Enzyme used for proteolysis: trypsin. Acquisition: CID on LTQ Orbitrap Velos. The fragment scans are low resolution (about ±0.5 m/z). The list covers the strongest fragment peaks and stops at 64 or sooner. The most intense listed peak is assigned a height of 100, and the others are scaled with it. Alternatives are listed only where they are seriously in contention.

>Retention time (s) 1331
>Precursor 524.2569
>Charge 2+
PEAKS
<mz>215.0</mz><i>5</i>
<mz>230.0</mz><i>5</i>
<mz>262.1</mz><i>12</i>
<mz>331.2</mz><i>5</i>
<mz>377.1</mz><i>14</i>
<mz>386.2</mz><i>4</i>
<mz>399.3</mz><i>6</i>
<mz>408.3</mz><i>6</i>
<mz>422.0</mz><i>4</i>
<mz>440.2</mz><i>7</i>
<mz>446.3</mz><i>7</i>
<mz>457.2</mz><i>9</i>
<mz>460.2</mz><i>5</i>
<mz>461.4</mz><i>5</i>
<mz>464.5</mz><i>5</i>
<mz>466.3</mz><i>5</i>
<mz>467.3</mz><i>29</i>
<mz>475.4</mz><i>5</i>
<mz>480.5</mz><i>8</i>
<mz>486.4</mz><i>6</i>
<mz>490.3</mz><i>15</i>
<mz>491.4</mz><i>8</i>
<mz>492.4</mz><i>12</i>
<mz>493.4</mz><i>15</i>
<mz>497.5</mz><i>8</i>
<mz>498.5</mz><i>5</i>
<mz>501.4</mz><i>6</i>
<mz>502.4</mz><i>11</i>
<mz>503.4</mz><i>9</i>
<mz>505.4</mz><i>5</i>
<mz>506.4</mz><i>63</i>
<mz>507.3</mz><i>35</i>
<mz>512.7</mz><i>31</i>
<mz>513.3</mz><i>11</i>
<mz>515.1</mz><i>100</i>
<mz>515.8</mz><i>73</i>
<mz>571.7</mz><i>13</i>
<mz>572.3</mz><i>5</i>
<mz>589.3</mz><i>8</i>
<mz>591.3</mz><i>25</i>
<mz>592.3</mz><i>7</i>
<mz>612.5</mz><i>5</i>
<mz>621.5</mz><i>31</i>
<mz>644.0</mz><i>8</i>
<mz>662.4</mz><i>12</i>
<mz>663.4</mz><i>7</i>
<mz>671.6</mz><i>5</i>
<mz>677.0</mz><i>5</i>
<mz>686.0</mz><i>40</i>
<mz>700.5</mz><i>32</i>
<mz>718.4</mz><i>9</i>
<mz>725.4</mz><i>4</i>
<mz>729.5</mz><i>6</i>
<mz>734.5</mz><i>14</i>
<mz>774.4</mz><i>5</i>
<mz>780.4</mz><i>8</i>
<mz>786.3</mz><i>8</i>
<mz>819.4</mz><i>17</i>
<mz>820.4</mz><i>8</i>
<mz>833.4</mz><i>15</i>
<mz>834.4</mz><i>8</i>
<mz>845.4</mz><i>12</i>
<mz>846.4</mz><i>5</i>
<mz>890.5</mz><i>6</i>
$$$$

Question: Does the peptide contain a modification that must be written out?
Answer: Nope.

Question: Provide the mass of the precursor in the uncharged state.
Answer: 1046.499 Da, the result of (m/z minus 1.00728) times 2.

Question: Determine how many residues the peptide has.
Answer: Number of residues: 10.

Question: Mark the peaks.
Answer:
* 262.1 = y(2) +SR
* 377.1 = y(3) +D
* 490.3 = y(4) +I
* 591.3 = y(5) +T
* 662.4 = y(6) +A
* 833.4 = y(8) +GN
* 215.0 = b(2) +VD
* 386.2 = b(4) +GN
* 457.2 = b(5) +A
* 786.3 = b(8) +TID
* 440.2 = b(5)-NH3
* 845.4 = a(9)
* 515.1 = precursor-H2O^2
* 592.3 = y(5)+i
* 663.4 = y(6)+i
* 834.4 = y(8)+i

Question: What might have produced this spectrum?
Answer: VDGNATIDSR
Conf.: high